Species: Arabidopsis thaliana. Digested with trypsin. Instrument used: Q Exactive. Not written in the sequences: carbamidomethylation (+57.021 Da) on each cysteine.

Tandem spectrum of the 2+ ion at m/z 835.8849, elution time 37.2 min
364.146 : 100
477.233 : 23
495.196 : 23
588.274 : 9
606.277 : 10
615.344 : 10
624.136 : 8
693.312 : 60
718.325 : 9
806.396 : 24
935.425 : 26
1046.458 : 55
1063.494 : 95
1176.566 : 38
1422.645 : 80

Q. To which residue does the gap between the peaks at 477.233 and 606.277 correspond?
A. With a residue mass of 129.043, glutamate (E) matches the gap of 129.044.

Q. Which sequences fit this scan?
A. TFDMIQEISESENK
Probability: 0.99

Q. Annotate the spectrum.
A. 364.146 b3, 1063.494 y9, 1422.645 y12, 693.312 y6, 1046.458 y9-NH3, 1176.566 y10, 935.425 y8, 806.396 y7, 477.233 y4, 495.196 b4, 606.277 y5, 588.274 y5-H2O, 718.325 b6-H2O

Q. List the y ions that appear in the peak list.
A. y4, y5, y6, y7, y8, y9, y10 and y12.

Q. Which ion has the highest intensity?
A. It is b3 at m/z 364.146: the first 3 residues (TFD), charge 1+.

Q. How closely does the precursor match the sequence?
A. The calculated m/z equals 835.8825; accordingly, the error equals +2.8 ppm.

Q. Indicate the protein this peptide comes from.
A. Heat shock protein 90-5, chloroplastic (HSP90-5, Q9SIF2), residues 461 to 474; the same sequence is also encoded elsewhere (other genes: 2).